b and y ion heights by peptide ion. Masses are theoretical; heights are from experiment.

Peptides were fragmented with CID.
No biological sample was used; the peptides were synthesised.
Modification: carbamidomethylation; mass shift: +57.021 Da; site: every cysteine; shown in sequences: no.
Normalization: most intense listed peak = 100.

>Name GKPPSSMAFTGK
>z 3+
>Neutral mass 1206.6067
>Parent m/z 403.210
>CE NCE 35
"m/z","Rel. Int.","label"
"147.113","4","y1"
"153.095","1","y3^2"
"186.124","39","b2"
"204.134","4","y2"
"226.629","7","y4^2"
"234.134","8","b5^2"
"262.147","11","y5^2"
"277.650","9","b6^2"
"283.176","1","b3"
"305.182","20","y3"
"327.668","29","y6^2"
"343.171","58","b7^2"
"371.184","38","y7^2"
"378.689","74","b8^2"
"380.229","8","b4"
"452.223","68","b9^2"
"452.250","68","y4"
"463.226","5","y9^2"
"467.261","17","b5"
"502.747","26","b10^2"
"511.752","100","y10^2"
"523.287","89","y5"
"554.293","25","b6"
"654.328","13","y6"
"685.334","8","b7"
"741.360","4","y7"
"756.371","4","b8"
"828.392","1","y8"
"903.439","1","b9"

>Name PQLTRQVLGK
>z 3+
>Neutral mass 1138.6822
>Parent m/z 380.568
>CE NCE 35
"m/z","Rel. Int.","label"
"147.113","5","y1"
"159.113","1","y3^2"
"204.134","8","y2"
"226.119","28","b2"
"298.679","7","b5^2"
"317.218","6","y3"
"339.203","4","b3"
"350.727","2","y6^2"
"362.709","5","b6^2"
"401.251","19","y7^2"
"412.243","13","b7^2"
"416.287","2","y4"
"457.793","98","y8^2"
"468.785","9","b8^2"
"521.822","100","y9^2"
"544.345","3","y5"
"596.352","1","b5"
"700.446","1","y6"
"724.410","1","b6"
"801.494","1","y7"
"823.478","2","b7"
"914.578","1","y8"

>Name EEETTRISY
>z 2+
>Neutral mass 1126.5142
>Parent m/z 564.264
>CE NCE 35
"m/z","Rel. Int.","label"
"182.081","52","y1"
"259.092","8","b2"
"269.113","100","y2"
"320.177","1","y5^2"
"370.701","3","y6^2"
"373.669","1","b6^2"
"382.197","24","y3"
"388.135","3","b3"
"430.211","2","b7^2"
"435.222","6","y7^2"
"473.727","22","b8^2"
"489.183","3","b4"
"538.298","46","y4"
"590.230","2","b5"
"639.346","41","y5"
"740.394","29","y6"
"746.332","15","b6"
"859.416","41","b7"
"869.436","23","y7"
"946.448","22","b8"
"998.479","1","y8"

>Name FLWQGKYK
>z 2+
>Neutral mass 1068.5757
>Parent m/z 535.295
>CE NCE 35
"m/z","Rel. Int.","label"
"248.150","1","y4^2"
"261.160","16","b2"
"310.176","7","y2"
"312.179","1","y5^2"
"405.219","49","y6^2"
"438.271","1","y3"
"447.239","5","b3"
"461.761","18","y7^2"
"462.242","18","b7^2"
"495.293","24","y4"
"575.298","4","b4"
"623.351","24","y5"
"632.319","2","b5"
"760.414","5","b6"
"809.430","100","y6"
"922.515","3","y7"
"923.477","10","b7"

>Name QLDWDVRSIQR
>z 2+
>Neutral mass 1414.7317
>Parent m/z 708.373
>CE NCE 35
"m/z","Rel. Int.","label"
"242.150","1","b2"
"303.178","2","y2"
"330.201","1","y5^2"
"357.177","3","b3"
"379.735","69","y6^2"
"416.262","2","y3"
"437.249","4","y7^2"
"457.230","1","b7^2"
"500.746","1","b8^2"
"503.294","15","y4"
"530.288","100","y8^2"
"543.256","5","b4"
"557.288","3","b9^2"
"587.802","11","y9^2"
"621.317","5","b10^2"
"644.344","11","y10^2"
"658.283","8","b5"
"659.395","4","y5"
"757.352","2","b6"
"758.463","30","y6"
"873.490","2","y7"
"913.453","3","b7"
"1000.485","1","b8"
"1059.569","2","y8"
"1113.569","2","b9"
"1174.596","1","y9"
"1241.627","11","b10"
"1287.680","1","y10"

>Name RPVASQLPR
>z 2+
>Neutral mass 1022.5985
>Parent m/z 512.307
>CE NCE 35
"m/z","Rel. Int.","label"
"175.119","23","y1"
"254.161","5","b2"
"256.153","3","b5^2"
"257.161","2","y4^2"
"272.172","74","y2"
"320.182","1","b6^2"
"336.195","1","y6^2"
"353.230","4","b3"
"376.724","4","b7^2"
"385.256","7","y3"
"424.267","7","b4"
"425.251","3","b8^2"
"434.256","19","y8^2"
"513.314","1","y4"
"600.346","10","y5"
"639.357","15","b6"
"671.383","16","y6"
"752.441","100","b7"
"770.452","10","y7"
"849.494","10","b8"
"867.505","78","y8"

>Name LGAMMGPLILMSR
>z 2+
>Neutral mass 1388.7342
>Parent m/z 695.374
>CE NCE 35
"m/z","Rel. Int.","label"
"242.150","5","b3"
"262.151","4","y2"
"366.725","1","y6^2"
"373.190","9","b4"
"393.191","9","y3"
"415.252","1","y7^2"
"443.763","1","y8^2"
"504.231","20","b5"
"506.276","26","y4"
"509.283","3","y9^2"
"561.252","15","b6"
"574.803","12","y10^2"
"610.322","5","y11^2"
"619.360","6","y5"
"638.832","4","y12^2"
"658.305","5","b7"
"732.444","1","y6"
"771.389","6","b8"
"829.496","47","y7"
"884.473","19","b9"
"886.518","100","y8"
"997.557","7","b10"
"1017.558","42","y9"
"1128.598","8","b11"
"1148.599","6","y10"
"1215.630","1","b12"
"1219.636","1","y11"
"1276.657","1","y12"

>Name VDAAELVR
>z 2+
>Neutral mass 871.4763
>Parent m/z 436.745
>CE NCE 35
"m/z","Rel. Int.","label"
"175.119","8","y1"
"215.103","47","b2"
"258.661","1","y4^2"
"274.187","11","y2"
"286.140","18","b3"
"294.179","1","y5^2"
"329.698","9","y6^2"
"357.177","14","b4"
"387.211","26","y7^2"
"387.271","26","y3"
"486.219","9","b5"
"516.314","55","y4"
"587.351","34","y5"
"599.304","8","b6"
"658.388","100","y6"
"698.372","8","b7"
"773.415","19","y7"

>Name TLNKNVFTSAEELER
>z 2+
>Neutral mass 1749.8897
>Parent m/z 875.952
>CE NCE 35
"m/z","Rel. Int.","label"
"304.162","4","y2"
"329.182","8","b3"
"409.232","6","b7^2"
"417.204","13","y7^2"
"417.246","13","y3"
"457.277","9","b4"
"503.272","3","b9^2"
"541.262","6","y9^2"
"546.288","12","y4"
"571.320","17","b5"
"590.796","5","y10^2"
"603.312","8","b11^2"
"670.388","34","b6"
"675.331","15","y5"
"711.865","51","y12^2"
"724.375","7","b13^2"
"746.368","18","y6"
"768.886","33","y13^2"
"817.457","20","b7"
"825.428","7","y14^2"
"833.400","74","y7"
"918.504","12","b8"
"934.448","52","y8"
"1005.536","6","b9"
"1076.573","8","b10"
"1081.516","100","y9"
"1180.584","50","y10"
"1205.616","10","b11"
"1294.627","88","y11"
"1334.659","7","b12"
"1447.743","3","b13"
"1536.765","8","y13"
"1576.785","10","b14"

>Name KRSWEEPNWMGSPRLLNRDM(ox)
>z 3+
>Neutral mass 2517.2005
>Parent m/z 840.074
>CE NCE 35
"m/z","Rel. Int.","label"
"276.116","1","y4^2"
"281.080","3","y2"
"285.203","9","b2"
"344.182","2","b5^2"
"372.235","2","b3"
"389.200","1","y6^2"
"408.704","3","b6^2"
"437.181","3","y3"
"457.230","6","b7^2"
"467.250","2","y7^2"
"514.251","4","b8^2"
"515.777","9","y8^2"
"551.224","6","y4"
"558.315","8","b4"
"559.293","7","y9^2"
"587.803","4","y10^2"
"607.291","19","b9^2"
"653.324","7","y11^2"
"664.308","14","y5"
"672.811","9","b10^2"
"687.357","67","b5"
"701.322","7","b11^2"
"744.838","13","b12^2"
"777.392","32","y6"
"793.364","10","b13^2"
"803.385","12","y13^2"
"816.400","100","b6"
"851.911","80","y14^2"
"871.415","19","b14^2"
"913.453","9","b7"
"916.433","60","y15^2"
"927.957","7","b15^2"
"933.493","1","y7"
"980.954","5","y16^2"
"984.499","16","b16^2"
"1027.496","21","b8"
"1030.546","2","y8"
"1041.521","27","b17^2"
"1073.994","13","y17^2"
"1117.510","78","y18^2"
"1117.578","78","y9"
"1119.571","4","b18^2"
"1174.600","2","y10"
"1177.085","9","b19^2"
"1195.560","3","y19^2"
"1213.575","6","b9"
"1305.640","1","y11"
"1344.615","4","b10"
"1401.637","4","b11"
"1488.669","3","b12"
"1585.722","1","b13"

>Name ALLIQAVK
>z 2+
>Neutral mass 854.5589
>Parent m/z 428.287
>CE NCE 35
"m/z","Rel. Int.","label"
"147.113","4","y1"
"185.128","30","b2"
"223.142","1","y4^2"
"246.181","3","y2"
"279.684","1","y5^2"
"298.213","15","b3"
"317.218","4","y3"
"336.226","19","y6^2"
"392.768","3","y7^2"
"411.297","6","b4"
"445.277","12","y4"
"539.355","2","b5"
"558.361","36","y5"
"610.392","3","b6"
"671.445","100","y6"
"709.461","11","b7"
"784.529","1","y7"

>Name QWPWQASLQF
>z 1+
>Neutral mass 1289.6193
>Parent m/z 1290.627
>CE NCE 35
"m/z","Rel. Int.","label"
"407.229","1","y3"
"412.198","21","b3"
"565.298","1","y5"
"598.277","5","b4"
"693.357","6","y6"
"726.336","4","b5"
"797.373","7","b6"
"879.436","2","y7"
"884.405","4","b7"
"976.489","100","y8"
"997.489","33","b8"
"1125.548","51","b9"
"1162.568","6","y9"